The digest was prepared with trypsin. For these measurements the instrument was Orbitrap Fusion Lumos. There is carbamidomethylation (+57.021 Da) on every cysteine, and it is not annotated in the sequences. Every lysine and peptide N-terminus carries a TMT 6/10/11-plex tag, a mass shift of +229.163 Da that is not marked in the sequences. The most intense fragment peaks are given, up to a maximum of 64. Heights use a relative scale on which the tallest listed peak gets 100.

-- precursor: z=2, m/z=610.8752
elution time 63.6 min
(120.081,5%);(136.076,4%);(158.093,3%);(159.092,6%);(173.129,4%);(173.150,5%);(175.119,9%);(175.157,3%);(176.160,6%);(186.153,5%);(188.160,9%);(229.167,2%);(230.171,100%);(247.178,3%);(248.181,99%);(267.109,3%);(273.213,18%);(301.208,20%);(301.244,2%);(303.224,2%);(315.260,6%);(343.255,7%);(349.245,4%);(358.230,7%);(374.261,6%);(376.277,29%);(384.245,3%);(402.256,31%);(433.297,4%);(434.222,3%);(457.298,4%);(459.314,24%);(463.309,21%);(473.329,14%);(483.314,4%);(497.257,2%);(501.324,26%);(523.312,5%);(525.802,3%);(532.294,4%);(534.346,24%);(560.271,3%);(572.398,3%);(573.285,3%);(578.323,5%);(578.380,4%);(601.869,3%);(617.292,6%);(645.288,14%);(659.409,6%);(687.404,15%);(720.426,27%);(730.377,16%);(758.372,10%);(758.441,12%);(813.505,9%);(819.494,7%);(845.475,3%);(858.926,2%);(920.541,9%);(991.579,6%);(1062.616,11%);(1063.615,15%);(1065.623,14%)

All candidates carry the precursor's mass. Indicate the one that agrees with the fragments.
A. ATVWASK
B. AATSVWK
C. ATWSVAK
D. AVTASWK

A, sequence ATVWASK. The b and y ions that match come to 12 for A, 4 for B, 6 for C and 6 for D.

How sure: 99%
Fragment assignments: cleaved tag at 230.171, b2 at 402.256, y1 at 376.277, y4 at 720.426, b3 at 501.324, y3 at 534.346, y2 at 463.309, b1 at 301.208, a1 at 273.213, b4 at 687.404, a3 at 473.329, b5 at 758.441, y6 at 920.541, y5 at 819.494, a2 at 374.261, a4 at 659.409, immonium W at 159.092, b3-H2O at 483.314, b6 at 845.475, b2-H2O at 384.245, precursor-H2O²⁺ at 601.869